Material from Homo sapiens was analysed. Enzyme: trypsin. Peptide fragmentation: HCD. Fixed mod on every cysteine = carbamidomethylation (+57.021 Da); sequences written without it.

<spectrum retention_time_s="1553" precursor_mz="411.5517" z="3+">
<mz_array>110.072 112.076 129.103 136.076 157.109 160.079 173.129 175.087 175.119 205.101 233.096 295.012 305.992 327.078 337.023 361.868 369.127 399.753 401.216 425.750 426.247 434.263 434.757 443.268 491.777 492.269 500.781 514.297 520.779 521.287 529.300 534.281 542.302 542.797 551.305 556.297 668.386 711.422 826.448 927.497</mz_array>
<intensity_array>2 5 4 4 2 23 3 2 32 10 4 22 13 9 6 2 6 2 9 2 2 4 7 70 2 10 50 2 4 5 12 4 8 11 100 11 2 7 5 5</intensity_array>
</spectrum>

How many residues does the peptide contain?
10 residues.

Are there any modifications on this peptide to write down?
Nope.

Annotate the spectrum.
- 175.119: y1
- 401.216: y3
- 399.753: y6++
- 443.268: y7++
- 500.781: y8++
- 551.305: y9++
- 233.096: b2
- 157.109: y1-H2O
- 668.386: y5-NH3
- 434.263: y7-H2O++
- 434.757: y7-NH3++
- 491.777: y8-H2O++
- 492.269: y8-NH3++
- 542.302: y9-H2O++
- 542.797: y9-NH3++
- 205.101: a2

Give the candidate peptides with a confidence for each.
1. MTDSLRKPER (confident)

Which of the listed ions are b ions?
b2.

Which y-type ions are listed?
y1, y3, y6, y7, y8 and y9.